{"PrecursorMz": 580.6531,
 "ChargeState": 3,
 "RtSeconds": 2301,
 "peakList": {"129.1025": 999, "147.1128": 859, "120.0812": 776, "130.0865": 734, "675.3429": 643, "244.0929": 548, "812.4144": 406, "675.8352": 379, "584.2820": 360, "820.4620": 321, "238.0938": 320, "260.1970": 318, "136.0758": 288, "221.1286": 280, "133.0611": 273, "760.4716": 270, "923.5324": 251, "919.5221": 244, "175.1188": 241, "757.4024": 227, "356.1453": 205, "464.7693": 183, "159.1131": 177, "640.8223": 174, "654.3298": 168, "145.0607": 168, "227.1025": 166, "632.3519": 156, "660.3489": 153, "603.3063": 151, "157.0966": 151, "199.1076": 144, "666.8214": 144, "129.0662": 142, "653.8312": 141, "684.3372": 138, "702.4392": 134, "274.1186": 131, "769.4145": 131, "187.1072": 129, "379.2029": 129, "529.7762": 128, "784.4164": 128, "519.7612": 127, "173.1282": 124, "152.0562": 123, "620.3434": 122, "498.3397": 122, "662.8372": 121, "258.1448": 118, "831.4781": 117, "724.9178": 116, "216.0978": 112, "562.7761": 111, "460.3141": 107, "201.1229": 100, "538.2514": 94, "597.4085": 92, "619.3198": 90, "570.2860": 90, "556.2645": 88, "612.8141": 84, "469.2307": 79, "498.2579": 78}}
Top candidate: [Carbamyl]-TFNIRHPEELSLLK
Confidence: 99%
Modifications: carbamylation on the N-terminus; Elemental formula: C78H126N22O23; Calculated mass: 1738.9366 Da; Explained intensity: 48%; Protein's organism: Homo sapiens; Precursor neutral mass: 1738.937 Da; Order not shown by the fragments: N3-H6
Peak annotations: imm F = 120.0812, y1-H2O = 129.1025, y1-NH3 = 130.0865, b1 = 145.0607, y1 = 147.1128, internal-LS-CO = 173.1282, internal-PE-CO = 199.1076, internal-LS = 201.1229, internal-PE = 227.1025, y2 = 260.1970, b2-H2O = 274.1186, internal-PEE = 356.1453, y4 = 460.3141, y8^2 = 464.7693, internal-PEEL = 469.2307, b8^2 = 519.7612, internal-PEELS = 556.2645, b9^2 = 584.2820, b10^2 = 640.8223, b11^2 = 684.3372, y6 = 702.4392, y12^2 = 724.9178, a6 = 784.4164, b6 = 812.4144, y7 = 831.4781

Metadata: This sample is of Homo sapiens origin. Recorded for this sample: material: lung tissue; clinical group: lung squamous cell carcinoma tumor; method: label-free LC-MS/MS, Q Exactive, basic reversed-phase fractionation; fraction: bRPLC fraction 04. Peptides were generated by digestion with trypsin. Acquired with HCD fragmentation.